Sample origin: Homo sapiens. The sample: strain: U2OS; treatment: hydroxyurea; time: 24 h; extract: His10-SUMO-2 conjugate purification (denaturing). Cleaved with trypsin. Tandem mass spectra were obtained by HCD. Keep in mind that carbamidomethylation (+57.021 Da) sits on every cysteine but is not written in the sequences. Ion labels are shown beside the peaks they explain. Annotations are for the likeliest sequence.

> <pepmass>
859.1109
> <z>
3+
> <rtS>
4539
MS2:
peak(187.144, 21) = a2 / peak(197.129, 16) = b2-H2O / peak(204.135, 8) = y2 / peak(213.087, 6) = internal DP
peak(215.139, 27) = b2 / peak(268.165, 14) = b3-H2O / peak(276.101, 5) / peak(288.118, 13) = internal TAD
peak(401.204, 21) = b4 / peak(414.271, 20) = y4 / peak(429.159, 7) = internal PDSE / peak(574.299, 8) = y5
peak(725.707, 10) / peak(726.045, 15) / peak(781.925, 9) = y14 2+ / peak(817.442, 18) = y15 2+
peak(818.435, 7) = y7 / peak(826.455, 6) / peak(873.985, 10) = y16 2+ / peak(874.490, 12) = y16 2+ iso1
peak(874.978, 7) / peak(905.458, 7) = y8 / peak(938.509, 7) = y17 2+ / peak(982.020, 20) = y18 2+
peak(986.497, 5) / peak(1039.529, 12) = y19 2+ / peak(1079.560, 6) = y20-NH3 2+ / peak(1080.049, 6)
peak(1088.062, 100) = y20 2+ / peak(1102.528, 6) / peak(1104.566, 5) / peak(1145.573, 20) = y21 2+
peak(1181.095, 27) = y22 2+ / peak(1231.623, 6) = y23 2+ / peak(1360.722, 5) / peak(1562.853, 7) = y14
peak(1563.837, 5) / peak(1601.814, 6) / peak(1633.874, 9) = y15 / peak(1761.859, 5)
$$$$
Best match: LTADPDSEIATTSLRVSLMCPLGK
Estimated probability: 99%
Next best: none found
Elemental formula: C109H187N29O38S2
Monoisotopic mass: 2574.3033 Da
Precursor error: +2.9 ppm
Backbone bonds with an ion: 15 of 23
Protein: E3 SUMO-protein ligase PIAS2 (PIAS2, O75928)
Protein positions: 327-350
Observed mass: 2574.311 Da